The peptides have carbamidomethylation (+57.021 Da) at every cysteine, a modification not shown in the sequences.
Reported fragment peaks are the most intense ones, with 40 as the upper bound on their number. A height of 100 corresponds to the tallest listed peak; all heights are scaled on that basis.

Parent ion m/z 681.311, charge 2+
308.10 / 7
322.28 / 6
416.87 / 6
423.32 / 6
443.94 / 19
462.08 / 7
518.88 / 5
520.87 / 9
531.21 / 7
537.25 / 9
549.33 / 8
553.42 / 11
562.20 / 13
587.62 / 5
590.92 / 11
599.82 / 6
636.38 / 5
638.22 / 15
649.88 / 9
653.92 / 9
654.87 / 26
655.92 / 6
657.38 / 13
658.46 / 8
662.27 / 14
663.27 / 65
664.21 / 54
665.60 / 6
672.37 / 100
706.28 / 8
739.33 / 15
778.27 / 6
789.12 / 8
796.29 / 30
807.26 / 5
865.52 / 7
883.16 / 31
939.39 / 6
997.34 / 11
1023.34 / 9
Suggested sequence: YGSGNSGTTNTFR
Assignment confidence: firm
Close rivals: none
Modifications: none
Chemical formula: C56H84N18O22
Calculated mass: 1360.6008 Da
Matched intensity: 50%
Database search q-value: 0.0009
Protein: Glycerol-3-phosphate acyltransferase (plsY, A0A2T5IKV9)
Location: 33-45
Organism: Trichococcus patagoniensis
Stretches of unproven order: G2-S3, F12-R13
Annotation:
- y2, 322.28
- y3, 423.32
- y4, 537.25
- y5, 638.22
- y6, 739.33
- y7, 796.29
- y8, 883.16
- y9, 997.34
- y12++, 599.82
- b3, 308.10
- b10, 939.39
- y7-H2O, 778.27
- y11-H2O++, 562.20
- y12-H2O++, 590.92
- b5-NH3, 462.08
- b8-H2O, 706.28
- b9-H2O, 807.26
- b11-NH3, 1023.34
- prec-H2O++, 672.37

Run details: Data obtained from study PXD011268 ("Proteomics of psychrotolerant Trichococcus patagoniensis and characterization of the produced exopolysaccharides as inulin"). Taxonomy: Trichococcus patagoniensis. Conditions of this sample: strain: DSM 18806T; material: cells; treatment: growth at 30 °C; extract: French press lysate, in-gel tryptic digest; fraction: gel slice d. Digestion: trypsin. Fragmentation: CID; instrument: LTQ Orbitrap. Fragment masses are of low resolution, good to about 0.5 m/z.